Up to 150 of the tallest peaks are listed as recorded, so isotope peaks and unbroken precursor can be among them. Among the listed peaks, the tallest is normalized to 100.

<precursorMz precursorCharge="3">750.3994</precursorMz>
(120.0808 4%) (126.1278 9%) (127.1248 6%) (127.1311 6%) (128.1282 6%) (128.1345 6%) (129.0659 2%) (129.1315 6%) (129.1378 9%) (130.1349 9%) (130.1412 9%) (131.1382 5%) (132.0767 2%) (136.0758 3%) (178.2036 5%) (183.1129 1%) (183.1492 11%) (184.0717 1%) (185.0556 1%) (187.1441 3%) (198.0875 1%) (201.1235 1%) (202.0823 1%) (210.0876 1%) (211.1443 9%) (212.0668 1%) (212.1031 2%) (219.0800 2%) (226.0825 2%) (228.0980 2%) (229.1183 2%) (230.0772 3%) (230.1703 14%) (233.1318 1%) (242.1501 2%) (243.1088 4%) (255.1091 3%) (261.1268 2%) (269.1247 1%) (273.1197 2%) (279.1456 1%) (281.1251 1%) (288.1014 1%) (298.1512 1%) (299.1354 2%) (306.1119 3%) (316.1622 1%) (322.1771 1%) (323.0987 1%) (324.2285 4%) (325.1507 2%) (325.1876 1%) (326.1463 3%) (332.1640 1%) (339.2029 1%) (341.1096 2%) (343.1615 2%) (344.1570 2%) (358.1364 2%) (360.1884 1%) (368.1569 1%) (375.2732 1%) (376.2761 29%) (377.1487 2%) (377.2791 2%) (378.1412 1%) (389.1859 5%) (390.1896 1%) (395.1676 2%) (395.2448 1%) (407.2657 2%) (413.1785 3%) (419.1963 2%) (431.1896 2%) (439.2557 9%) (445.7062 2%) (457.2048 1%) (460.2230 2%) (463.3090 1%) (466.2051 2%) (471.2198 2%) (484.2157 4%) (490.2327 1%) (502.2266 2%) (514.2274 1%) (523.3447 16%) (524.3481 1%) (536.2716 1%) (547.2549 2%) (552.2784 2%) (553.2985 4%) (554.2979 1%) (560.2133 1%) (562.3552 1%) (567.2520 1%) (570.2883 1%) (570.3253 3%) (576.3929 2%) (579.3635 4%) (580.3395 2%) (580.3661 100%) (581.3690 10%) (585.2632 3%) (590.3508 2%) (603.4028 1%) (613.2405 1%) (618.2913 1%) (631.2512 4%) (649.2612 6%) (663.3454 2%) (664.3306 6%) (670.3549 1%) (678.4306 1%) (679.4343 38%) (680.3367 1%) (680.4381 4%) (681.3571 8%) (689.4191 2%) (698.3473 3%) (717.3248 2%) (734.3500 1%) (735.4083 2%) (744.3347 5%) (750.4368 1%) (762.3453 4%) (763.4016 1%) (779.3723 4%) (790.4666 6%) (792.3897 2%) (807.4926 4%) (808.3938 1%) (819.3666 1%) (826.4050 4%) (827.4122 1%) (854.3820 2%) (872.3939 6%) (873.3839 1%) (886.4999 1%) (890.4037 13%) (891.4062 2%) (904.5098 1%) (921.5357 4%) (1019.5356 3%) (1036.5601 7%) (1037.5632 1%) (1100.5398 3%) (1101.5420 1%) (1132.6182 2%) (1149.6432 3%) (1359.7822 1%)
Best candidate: AGGSASAM[Oxidation]LQPLLDNQVGFK[TMT6plex]
How sure: 99%
PTMs: oxidation on M8 and a TMT 6/10/11-plex tag on K20 | Elemental formula: C95[13C]4H162N25[15N]O31S | Theoretical neutral mass: 2248.1725 Da | From protein: Proteasome subunit beta type-1 (Psmb1, O09061) | Protein positions: 164-183 | Measured neutral mass: 2248.176 Da
Peak labels: 580.3661: y3, 679.4343: y4, 376.2761: y1, 523.3447: y2, 230.1703: tag ion, 890.4037: b10, 183.1492: internal-PL-CO, 581.3690: y3 13C, 130.1412: reporter ion, 211.1443: internal-PL, 126.1278: reporter ion, 439.2557: internal-PLLD, 129.1378: reporter ion, 130.1349: reporter ion, 681.3571: internal-PLLDNQ, 1036.5601: y7, 127.1311: reporter ion, 128.1282: reporter ion, 128.1345: reporter ion, 127.1248: reporter ion, 649.2612: b8, 872.3939: b10-H2O, 129.1315: reporter ion, 790.4666: y5-NH3, 131.1382: reporter ion, 389.1859: internal-M[Oxidation]LQ, 744.3347: b9-H2O, 631.2512: b8-H2O, 921.5357: y6, 762.3453: b9, 553.2985: internal-PLLDN, 120.0808: Imm-F, 826.4050: b10-CH4SO, 680.4381: y4 13C, 484.2157: b7-H2O, 243.1088: internal-NQ, 324.2285: internal-PLL, 807.4926: y5, 326.1463: b5-H2O, 230.0772: internal-DN, 306.1119: internal-SAM[Oxidation], 1149.6432: y8, 1100.5398: b12, 1019.5356: y7-NH3, 585.2632: b8-CH4SO, 255.1091: b4-H2O, 698.3473: b9-CH4SO, 413.1785: b6-H2O, 261.1268: internal-M[Oxidation]L, 471.2198: internal-LDNQ, 377.2791: y1 13C, 242.1501: internal-LQ, 502.2266: b7, 419.1963: internal-SAM[Oxidation]L, 358.1364: internal-DNQ, 219.0800: internal-AM[Oxidation], 344.1570: b5, 460.2230: internal-AM[Oxidation]LQ, 273.1197: b4, 229.1183: internal-LD, 1132.6182: y8-NH3, 343.1615: internal-LDN, 891.4062: b10 13C, 431.1896: b6, 377.1487: internal-ASAM[Oxidation], 332.1640: internal-AM[Oxidation]L, 873.3839: b10-NH3, 562.3552: y3-H2O, 1359.7822: y10, 202.0823: internal-GGS, 904.5098: y6-NH3, 524.3481: y2 13C, 457.2048: internal-DNQV, 288.1014: internal-SAM[Oxidation]-H2O, 1037.5632: y7 13C, 1101.5420: b12 13C, 734.3500: a9, 390.1896: internal-M[Oxidation]LQ 13C, 827.4122: b10-CH4SO 13C, 201.1235: internal-LD-CO, 339.2029: internal-LQP, 233.1318: internal-M[Oxidation]L-CO, 316.1622: a5, 184.0717: internal-GGS-H2O, 554.2979: internal-PLLDN 13C

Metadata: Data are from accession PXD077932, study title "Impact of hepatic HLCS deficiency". Sampled organism(s): Mus musculus. The sample: run type: fraction series; material: liver; genotype: Hlcs floxed; time: 24 h fasted; tmt mix: eGFP-injected control and iCre-injected Hlcs liver knockout; fraction: 1. enzyme=trypsin. Fragmentation: HCD; instrument: Orbitrap Fusion Lumos.